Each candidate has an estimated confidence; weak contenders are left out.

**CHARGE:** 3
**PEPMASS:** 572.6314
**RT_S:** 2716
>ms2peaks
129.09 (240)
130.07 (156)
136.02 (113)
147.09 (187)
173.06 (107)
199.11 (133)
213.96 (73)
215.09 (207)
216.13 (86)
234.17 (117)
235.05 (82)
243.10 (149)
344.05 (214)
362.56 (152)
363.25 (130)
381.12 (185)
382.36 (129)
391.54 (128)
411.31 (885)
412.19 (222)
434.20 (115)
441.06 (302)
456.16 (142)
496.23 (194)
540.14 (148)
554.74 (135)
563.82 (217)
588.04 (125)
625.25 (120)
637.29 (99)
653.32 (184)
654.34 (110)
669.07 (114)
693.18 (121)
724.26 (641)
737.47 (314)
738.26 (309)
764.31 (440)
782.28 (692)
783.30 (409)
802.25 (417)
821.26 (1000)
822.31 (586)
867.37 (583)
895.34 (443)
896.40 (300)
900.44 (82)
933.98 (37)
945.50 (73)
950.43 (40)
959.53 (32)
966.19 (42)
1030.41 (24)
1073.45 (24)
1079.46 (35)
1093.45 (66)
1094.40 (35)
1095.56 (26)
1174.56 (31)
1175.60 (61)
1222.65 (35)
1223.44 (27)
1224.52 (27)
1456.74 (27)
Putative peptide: IEGRPGATLPPMDFSK
Probability: 99%
Modified residues: none
Formula: C76H122N20O23S
Precursor mass error: +0.7 ppm
Explained intensity: 63%
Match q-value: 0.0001
Organism: Xenopus laevis
Stretches of unproven order: G3-R4, P5-T8, P11-M12
Assigned peaks: 147.09: y1, 234.17: y2, 381.12: y3, 496.23: y4, 724.26: y6, 362.56: y6++, 821.26: y7, 411.31: y7++, 737.47: y14++, 802.25: y15++, 243.10: b2, 456.16: b4, 782.28: b8, 391.54: b8++, 895.34: b9, 129.09: y1-H2O, 1456.74: y14-NH3, 764.31: b8-H2O, 215.09: a2, 653.32: a7, 783.30: b8 13C, 822.31: y7 13C, 896.40: b9 13C

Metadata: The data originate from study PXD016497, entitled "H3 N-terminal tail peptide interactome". organism=Xenopus laevis. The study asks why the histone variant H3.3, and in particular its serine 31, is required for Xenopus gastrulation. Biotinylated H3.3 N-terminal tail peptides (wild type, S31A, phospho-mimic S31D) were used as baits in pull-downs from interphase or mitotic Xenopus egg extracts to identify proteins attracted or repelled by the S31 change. Experimental condition: material: egg extract; extract: biotinylated H3.3 N-terminal tail peptide pull-down, streptavidin beads. Digest: trypsin. The peptide ions were fragmented by HCD; the mass spectrometer was Orbitrap Fusion. Fragment tolerance: 0.5 m/z.